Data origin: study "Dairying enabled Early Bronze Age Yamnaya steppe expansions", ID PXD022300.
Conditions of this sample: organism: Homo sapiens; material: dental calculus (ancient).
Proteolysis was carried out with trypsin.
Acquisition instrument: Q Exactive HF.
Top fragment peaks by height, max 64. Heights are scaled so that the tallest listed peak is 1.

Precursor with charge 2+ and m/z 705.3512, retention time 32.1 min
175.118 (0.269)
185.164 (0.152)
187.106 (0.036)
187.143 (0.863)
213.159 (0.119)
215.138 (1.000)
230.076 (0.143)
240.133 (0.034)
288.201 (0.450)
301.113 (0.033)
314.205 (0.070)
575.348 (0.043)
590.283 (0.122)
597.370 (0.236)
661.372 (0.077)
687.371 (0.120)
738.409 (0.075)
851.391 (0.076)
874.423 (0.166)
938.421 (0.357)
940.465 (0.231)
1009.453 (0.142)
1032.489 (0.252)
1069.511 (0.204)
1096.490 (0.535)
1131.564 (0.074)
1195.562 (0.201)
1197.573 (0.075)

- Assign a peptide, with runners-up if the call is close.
  TLVSASTM(+15.99)EADLR
Certainty: firm, 99%

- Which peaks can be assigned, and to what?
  [(215.138, "b2"), (187.143, "a2"), (1096.490, "y10"), (288.201, "y2"), (938.421, "y8"), (175.118, "y1"), (1032.489, "y10-64"), (1195.562, "y11"), (874.423, "y8-64"), (185.164, "int LV-28"), (1009.453, "y9"), (213.159, "int LV"), (851.391, "y7"), (1131.564, "y11-64"), (314.205, "b3"), (187.106, "int VS")]

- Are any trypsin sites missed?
  No missed sites.

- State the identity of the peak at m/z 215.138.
  For m/z 215.138, the assignment is b2: the first 2 residues (TL), charge 1+.